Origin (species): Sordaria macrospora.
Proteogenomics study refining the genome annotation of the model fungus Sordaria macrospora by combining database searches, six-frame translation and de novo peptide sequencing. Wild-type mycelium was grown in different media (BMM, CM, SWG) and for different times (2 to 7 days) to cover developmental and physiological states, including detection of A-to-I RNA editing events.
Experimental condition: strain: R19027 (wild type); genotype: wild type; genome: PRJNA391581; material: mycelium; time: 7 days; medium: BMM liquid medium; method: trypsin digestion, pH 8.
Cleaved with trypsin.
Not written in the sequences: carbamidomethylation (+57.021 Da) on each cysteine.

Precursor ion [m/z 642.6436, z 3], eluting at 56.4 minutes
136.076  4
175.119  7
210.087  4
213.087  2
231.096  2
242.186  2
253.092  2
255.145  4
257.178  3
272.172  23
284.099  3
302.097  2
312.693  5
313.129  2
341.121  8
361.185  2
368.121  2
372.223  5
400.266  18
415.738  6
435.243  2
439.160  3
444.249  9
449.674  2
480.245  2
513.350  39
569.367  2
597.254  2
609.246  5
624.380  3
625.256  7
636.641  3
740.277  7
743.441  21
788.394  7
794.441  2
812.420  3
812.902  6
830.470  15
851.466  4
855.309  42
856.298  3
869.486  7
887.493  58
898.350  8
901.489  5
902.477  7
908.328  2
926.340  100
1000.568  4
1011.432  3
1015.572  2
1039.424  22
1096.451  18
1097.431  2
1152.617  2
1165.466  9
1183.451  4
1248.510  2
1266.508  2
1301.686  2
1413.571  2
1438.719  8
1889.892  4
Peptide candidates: {"WN(-nh3)GFHDDAIGSTELKPR": 0.65, "other": 0.35}
Fragment annotation:
175.119  y1
213.087  TE-H2O internal
231.096  TE internal
242.186  LK internal
253.092  HD internal
255.145  y2-NH3
257.178  y4(2+)
272.172  y2
284.099  b2
302.097  DDA internal
312.693  y5-H2O(2+)
313.129  b5(2+)
341.121  b3
368.121  HDD internal
372.223  y6(2+)
400.266  y3
415.738  y7(2+)
435.243  y8-H2O(2+)
439.160  HDDA internal
444.249  y8(2+)
513.350  y4
597.254  a5
624.380  y5-H2O
625.256  b5
636.641  precursor-H2O(3+)
740.277  b6
743.441  y6
812.902  y15-H2O(2+)
830.470  y7
855.309  b7
869.486  y8-H2O
887.493  y8
898.350  a8
908.328  b8-H2O
926.340  b8
1000.568  y9
1011.432  a9
1039.424  b9
1096.451  b10
1165.466  b11-H2O
1266.508  b12-H2O
1413.571  b13
1438.719  y13